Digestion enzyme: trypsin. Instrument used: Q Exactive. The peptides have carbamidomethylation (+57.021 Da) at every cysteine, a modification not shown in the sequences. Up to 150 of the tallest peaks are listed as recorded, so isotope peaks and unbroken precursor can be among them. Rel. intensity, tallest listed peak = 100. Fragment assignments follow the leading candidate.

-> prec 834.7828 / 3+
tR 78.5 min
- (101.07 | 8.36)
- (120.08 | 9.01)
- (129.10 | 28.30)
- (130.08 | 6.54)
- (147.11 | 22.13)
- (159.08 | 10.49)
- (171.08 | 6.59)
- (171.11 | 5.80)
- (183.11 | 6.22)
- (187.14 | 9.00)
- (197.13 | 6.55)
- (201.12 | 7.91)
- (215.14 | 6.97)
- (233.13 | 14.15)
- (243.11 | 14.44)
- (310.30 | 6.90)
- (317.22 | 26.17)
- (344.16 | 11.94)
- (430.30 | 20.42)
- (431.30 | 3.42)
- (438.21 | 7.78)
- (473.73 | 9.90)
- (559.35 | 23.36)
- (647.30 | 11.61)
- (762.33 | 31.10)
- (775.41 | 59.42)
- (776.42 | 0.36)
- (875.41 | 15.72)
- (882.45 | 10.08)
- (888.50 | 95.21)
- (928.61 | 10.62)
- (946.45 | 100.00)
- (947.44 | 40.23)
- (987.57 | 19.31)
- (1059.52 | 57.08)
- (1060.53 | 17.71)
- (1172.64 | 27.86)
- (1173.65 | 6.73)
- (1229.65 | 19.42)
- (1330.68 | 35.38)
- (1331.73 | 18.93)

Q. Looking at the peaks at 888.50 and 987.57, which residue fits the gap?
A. It works out to 99.07, which fits valine (V) (residue mass 99.07).

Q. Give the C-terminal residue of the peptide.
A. The residue is lysine (K).

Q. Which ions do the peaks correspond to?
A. 101.07 -> immonium Q; 129.10 -> y1-H2O; 130.08 -> y1-NH3; 147.11 -> y1; 159.08 -> internal TG; 171.11 -> internal LG; 183.11 -> internal IS-H2O; 187.14 -> internal LT-CO; 197.13 -> internal LT-H2O; 201.12 -> internal IS; 215.14 -> internal LT; 243.11 -> internal GGQ; 317.22 -> y3; 344.16 -> internal TGGQ; 430.30 -> y4; 431.30 -> y4 iso1; 438.21 -> b7++; 473.73 -> b8++; 559.35 -> y5; 647.30 -> b5; 762.33 -> b6; 775.41 -> y7; 776.42 -> y7 iso1; 875.41 -> b7; 888.50 -> y8; 946.45 -> b8; 987.57 -> y9; 1059.52 -> b9; 1060.53 -> b9 iso1; 1172.64 -> b10; 1173.65 -> b10 iso1; 1229.65 -> y12; 1330.68 -> b12

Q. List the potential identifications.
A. KEM[Oxidation]LEDIAILTGGQVISEELGLK - 0.99

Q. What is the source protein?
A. Chaperonin GroEL (groEL, A0AA87TFM2, Treponema medium), residues 285 to 307.